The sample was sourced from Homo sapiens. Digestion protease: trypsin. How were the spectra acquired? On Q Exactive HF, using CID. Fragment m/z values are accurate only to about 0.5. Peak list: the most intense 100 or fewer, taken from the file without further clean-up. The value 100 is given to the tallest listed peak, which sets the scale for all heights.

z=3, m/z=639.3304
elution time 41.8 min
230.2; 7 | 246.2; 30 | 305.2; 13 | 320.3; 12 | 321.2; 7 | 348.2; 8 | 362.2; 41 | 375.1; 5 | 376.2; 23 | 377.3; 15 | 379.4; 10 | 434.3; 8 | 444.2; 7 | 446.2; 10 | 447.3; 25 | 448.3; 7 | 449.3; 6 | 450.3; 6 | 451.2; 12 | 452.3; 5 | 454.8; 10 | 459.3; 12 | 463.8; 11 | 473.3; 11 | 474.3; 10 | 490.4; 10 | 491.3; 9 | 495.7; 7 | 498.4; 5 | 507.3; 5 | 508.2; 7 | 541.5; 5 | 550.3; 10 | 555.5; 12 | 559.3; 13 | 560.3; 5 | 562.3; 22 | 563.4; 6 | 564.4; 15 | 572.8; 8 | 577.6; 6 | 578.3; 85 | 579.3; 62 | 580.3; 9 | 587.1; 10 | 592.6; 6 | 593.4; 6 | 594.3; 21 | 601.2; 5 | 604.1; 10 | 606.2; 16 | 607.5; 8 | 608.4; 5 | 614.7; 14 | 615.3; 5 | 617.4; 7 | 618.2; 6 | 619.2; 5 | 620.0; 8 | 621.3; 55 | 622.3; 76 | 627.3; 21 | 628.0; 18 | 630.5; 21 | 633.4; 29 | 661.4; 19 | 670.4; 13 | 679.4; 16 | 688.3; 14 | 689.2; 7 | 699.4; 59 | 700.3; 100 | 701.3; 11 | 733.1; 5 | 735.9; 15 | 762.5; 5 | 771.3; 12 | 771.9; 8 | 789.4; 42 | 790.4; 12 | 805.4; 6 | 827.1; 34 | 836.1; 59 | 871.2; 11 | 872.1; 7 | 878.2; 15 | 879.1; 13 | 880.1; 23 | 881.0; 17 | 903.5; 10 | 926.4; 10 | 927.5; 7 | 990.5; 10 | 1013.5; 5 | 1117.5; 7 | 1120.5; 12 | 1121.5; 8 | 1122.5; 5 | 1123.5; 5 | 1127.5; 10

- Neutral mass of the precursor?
  1914.969 Da. Working: subtract the proton mass 1.00728 from the m/z, then multiply by 3.

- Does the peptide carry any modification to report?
  Yes. Reportable: a TMTpro tag on the N-terminus.

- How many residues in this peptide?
  14 amino acid residues.

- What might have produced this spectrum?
  [TMTpro]-EQVQNSHTELAEAR, 0.99

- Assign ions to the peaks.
  246.2: y2
375.1: y3
434.3: b1
446.2: y4
463.8: y8^2
507.3: y9^2
555.5: b7-H2O^2 or y10-H2O^2
559.3: y5
560.3: y5 13C
562.3: b2
563.4: b2 13C
564.4: y10^2 or b7^2
661.4: b3
670.4: y6-H2O or b9-H2O^2
679.4: b9^2
688.3: y6
689.2: y6 13C
735.9: b10^2
789.4: y7
790.4: y7 13C
827.1: b12-H2O^2
836.1: b12^2
903.5: b5
926.4: y8
927.5: y8 13C
990.5: b6
1013.5: y9
1127.5: y10 or b7

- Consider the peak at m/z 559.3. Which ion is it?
  Peak m/z 559.3 -> y5: the last 5 residues (LAEAR), charge 1+.